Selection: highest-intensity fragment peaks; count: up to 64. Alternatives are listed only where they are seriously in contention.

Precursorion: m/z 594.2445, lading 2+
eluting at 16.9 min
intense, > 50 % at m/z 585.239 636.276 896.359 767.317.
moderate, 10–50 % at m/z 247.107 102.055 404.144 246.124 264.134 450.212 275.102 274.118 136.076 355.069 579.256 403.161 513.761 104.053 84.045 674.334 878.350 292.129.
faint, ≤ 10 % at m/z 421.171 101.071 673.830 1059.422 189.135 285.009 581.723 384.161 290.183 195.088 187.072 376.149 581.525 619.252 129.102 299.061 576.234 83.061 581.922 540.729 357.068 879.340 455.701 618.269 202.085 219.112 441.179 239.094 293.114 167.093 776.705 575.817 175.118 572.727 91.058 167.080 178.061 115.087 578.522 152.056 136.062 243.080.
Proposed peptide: QYEMGEC[+57.0215]TR[+14.0157] [firm, 99%]
Mods: carbamidomethylation on C7 and methylation on R9
Error: -0.2 ppm
Backbone bonds with an ion: 8 of 8
Peak annotations:
ion	m/z
p-H2O++	585.239
y5+	636.276
y7+	896.359
y6+	767.317
immonium E	102.055
b3-NH3+	404.144
a2+	264.134
y3+	450.212
b2-NH3+	275.102
b2-H2O+	274.118
immonium Y	136.076
y4+	579.256
b3-H2O+	403.161
immonium M	104.053
immonium E-H2O	84.045
y7-H2O+	878.350
b2+	292.129
b3+	421.171
a1+	101.071
y8+	1059.422
y1+	189.135
y6++	384.161
y2+	290.183
internal-GE	187.072
y5-NH3+	619.252
y7-NH3+	879.340
y5-H2O+	618.269
internal-YE	293.114

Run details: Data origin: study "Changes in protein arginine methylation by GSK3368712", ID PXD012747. Source species: Homo sapiens. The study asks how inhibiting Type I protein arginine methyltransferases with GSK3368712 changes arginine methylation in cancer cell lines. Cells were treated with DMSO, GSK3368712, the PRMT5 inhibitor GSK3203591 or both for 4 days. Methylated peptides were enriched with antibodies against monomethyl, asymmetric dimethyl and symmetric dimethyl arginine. Protein digestion was performed with trypsin. How were the ions fragmented? By HCD.